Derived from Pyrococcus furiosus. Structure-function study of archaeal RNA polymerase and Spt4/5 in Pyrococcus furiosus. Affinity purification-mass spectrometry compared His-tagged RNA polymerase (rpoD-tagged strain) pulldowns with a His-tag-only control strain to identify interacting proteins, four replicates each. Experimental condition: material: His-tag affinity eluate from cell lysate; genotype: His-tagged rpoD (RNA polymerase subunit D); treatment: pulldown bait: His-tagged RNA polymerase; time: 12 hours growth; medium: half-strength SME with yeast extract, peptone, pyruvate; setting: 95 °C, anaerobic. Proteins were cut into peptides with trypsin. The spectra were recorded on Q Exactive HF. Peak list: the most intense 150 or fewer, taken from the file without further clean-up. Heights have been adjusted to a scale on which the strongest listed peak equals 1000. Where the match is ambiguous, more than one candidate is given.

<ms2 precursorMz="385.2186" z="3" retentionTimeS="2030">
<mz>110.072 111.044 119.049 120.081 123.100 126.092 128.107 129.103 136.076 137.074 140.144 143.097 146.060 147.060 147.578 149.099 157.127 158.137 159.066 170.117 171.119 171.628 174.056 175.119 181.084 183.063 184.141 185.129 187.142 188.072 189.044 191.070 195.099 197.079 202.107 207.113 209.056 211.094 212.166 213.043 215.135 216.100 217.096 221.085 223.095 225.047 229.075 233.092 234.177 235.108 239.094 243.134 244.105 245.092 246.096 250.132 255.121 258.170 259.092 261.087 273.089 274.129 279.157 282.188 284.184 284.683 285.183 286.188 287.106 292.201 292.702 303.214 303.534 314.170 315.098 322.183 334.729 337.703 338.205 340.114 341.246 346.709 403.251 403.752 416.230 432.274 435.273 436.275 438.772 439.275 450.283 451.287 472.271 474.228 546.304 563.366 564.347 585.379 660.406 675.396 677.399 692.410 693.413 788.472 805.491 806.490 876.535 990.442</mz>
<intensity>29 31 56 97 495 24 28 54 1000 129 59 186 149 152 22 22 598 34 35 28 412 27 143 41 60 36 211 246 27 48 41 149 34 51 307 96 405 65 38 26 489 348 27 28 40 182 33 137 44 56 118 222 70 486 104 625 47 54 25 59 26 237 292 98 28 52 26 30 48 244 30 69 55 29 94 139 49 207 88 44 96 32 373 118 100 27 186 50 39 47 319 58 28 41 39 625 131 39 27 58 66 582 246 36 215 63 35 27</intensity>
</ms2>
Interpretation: NYALELFRK
Reliability: almost certain, 99%
Alternative assignments: none close
Chemical formula: C54H84N14O14 | Calculated mass: 1152.6291 Da | Mass error: +4.2 ppm | Matched intensity: 31% | Cleavages seen: 6 of 8 | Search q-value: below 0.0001 | Protein's organism: Pyrococcus furiosus | Measured neutral mass: 1152.634 Da
Interpreted peaks: 303.21 is y2, 450.28 is y3, 563.37 is y4, 282.19 is y4 2+, 692.41 is y5, 346.71 is y5 2+, 805.49 is y6, 403.25 is y6 2+, 876.54 is y7, 438.77 is y7 2+, 129.10 is y1-H2O, 286.19 is y2-NH3, 432.27 is y3-H2O, 337.70 is y5-H2O 2+, 788.47 is y6-NH3, 261.09 is b2-NH3, 314.17 is int ALE, 546.30 is int ELFR, 120.08 is immonium F, 136.08 is immonium Y, 338.21 is y5-H2O 2+ iso1, 403.75 is y6 2+ iso1, 451.29 is y3 iso1, 693.41 is y5 iso1, 806.49 is y6 iso1